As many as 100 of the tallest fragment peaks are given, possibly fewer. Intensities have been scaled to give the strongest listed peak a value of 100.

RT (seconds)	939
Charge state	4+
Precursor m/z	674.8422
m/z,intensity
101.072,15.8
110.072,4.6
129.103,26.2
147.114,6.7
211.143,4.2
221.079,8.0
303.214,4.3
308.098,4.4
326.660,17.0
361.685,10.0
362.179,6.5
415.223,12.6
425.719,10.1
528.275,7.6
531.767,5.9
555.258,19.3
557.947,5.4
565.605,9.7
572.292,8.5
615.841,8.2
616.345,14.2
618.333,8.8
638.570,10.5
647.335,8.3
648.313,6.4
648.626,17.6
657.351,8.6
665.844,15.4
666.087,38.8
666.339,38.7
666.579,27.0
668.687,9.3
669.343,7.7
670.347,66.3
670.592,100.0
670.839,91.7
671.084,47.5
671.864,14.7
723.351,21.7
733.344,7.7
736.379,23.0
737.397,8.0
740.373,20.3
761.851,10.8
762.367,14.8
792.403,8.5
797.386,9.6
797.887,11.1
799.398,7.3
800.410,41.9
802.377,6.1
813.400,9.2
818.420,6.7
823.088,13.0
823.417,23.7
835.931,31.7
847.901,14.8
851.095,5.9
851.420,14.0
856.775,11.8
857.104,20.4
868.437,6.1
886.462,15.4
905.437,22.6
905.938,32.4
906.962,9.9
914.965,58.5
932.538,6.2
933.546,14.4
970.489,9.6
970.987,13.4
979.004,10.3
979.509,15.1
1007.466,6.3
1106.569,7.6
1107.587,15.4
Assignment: QTARDPAQGTAQEAAEEARRESVPK - 99%
Modified residues: none | Formula: C109H182N38O42 | Mass error: +4.6 ppm | Share of listed intensity explained: 65% | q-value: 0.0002 | Protein match: Exo-alpha-sialidase (DEACI_2063, A0A8S0Y4R9) | Measured neutral mass: 2695.340 Da | Order not fixed by the main ion series: R4-D5, A14-E16, E17-P24
Peak labels: a(1) at 101.072, y(1)-H2O at 129.103, y(1) at 147.114, b(6)-NH3++ at 326.660, b(7)-H2O++ at 361.685, b(7)-NH3++ at 362.179, b(8)-H2O++ at 425.719, b(5)-NH3 at 555.258, b(5) at 572.292, b(6) at 669.343, precursor-H2O++++ at 670.347, precursor-NH3++++ at 670.592, precursor-NH3++++ iso1 at 670.839, precursor-NH3++++ iso2 at 671.084, y(12)++ at 671.864, b(7)-NH3 at 723.351, y(13)++ at 736.379, b(7) at 740.373, y(22)+++ at 799.398, y(14)++ at 800.410, b(16)++ at 813.400, y(23)+++ at 823.088, y(23)+++ iso1 at 823.417, y(15)++ at 835.931, b(8)-NH3 at 851.420, y(24)+++ at 856.775, y(24)+++ iso1 at 857.104, b(8) at 868.437, y(16)++ at 886.462, y(17)-H2O++ at 905.938, y(17)++ at 914.965, y(18)-NH3++ at 970.489, y(18)-NH3++ iso1 at 970.987, y(18)++ at 979.004, y(18)++ iso1 at 979.509

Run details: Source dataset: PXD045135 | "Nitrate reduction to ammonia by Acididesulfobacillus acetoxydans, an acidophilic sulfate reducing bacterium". Taxonomy: Acididesulfobacillus acetoxydans. Experimental condition: strain: DSM 29876; material: cells; medium: anoxic basal medium with glycerol and yeast extract; time: mid-exponential phase; treatment: sulfate as electron acceptor (20 mM sulfate). For digestion, trypsin was used. The instrument in this experiment was Orbitrap Exploris 480; ions were fragmented by HCD.